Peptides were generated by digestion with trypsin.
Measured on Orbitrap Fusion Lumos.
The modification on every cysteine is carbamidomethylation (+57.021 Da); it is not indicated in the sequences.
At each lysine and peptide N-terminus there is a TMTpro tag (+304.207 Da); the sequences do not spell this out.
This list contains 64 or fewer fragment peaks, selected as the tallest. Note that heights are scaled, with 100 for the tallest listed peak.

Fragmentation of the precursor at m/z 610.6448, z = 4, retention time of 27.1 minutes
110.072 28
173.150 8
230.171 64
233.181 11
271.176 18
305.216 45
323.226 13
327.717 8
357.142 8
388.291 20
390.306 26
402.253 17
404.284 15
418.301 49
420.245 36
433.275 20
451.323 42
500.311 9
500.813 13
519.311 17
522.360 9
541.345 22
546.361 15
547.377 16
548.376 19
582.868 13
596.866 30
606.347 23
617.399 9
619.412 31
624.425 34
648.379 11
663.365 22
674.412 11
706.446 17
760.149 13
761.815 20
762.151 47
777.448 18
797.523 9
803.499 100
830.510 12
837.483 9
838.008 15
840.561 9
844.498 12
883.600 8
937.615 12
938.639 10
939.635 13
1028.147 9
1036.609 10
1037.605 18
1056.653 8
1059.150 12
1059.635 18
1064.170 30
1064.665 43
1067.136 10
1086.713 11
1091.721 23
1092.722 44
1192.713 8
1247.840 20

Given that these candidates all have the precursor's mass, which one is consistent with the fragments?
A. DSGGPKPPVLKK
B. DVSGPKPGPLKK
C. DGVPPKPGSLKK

B (DVSGPKPGPLKK).

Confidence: 99%
Labelled peaks: 451.32 y(1)+, 547.38 y(4)++, 1247.84 y(6)+, 624.43 y(6)++, 420.25 b(1)+, 519.31 b(2)+, 606.35 b(3)+, 663.37 b(4)+, 1192.71 b(6)+, 596.87 b(6)++, 305.22 cleaved tag